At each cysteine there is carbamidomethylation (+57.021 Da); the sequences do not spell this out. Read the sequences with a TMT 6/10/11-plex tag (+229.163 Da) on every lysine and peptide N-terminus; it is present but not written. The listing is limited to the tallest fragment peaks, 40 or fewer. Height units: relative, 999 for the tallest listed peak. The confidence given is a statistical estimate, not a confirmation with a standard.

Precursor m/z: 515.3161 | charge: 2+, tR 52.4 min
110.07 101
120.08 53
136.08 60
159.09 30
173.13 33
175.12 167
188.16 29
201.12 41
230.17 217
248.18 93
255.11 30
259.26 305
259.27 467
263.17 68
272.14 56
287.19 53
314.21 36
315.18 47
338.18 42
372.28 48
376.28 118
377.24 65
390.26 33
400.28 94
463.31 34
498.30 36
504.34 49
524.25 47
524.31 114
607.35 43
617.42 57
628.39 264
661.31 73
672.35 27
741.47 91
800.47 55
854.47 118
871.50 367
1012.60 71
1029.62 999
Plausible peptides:
1) GLDILNR: 0.98
Elemental formula: C42[13C]4H81N12[15N]O13
Precursor mass error: -0.5 ppm
Bond coverage: 5 of 6
Protein: Uncharacterized PIN and TRAM-domain containing protein YacL (yacL, Q06754)
Neutral mass: 1028.618 Da
Residues whose order the peaks leave open: D3-I4
Fragment ions: {"b4": 628.39, "cleaved tag": 230.17, "y1": 175.12, "b2": 400.28, "b5": 741.47, "y2-NH3": 272.14, "b1": 287.19, "a2": 372.28, "y4-NH3": 498.30}

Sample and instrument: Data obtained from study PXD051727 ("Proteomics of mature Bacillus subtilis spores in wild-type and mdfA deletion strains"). The sample material stems from Bacillus subtilis PY79. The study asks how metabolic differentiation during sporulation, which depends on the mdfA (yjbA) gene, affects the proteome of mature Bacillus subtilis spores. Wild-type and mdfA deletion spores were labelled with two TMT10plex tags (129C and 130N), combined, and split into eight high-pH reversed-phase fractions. The enzyme used for digestion was trypsin. Instrument of acquisition: Orbitrap Fusion.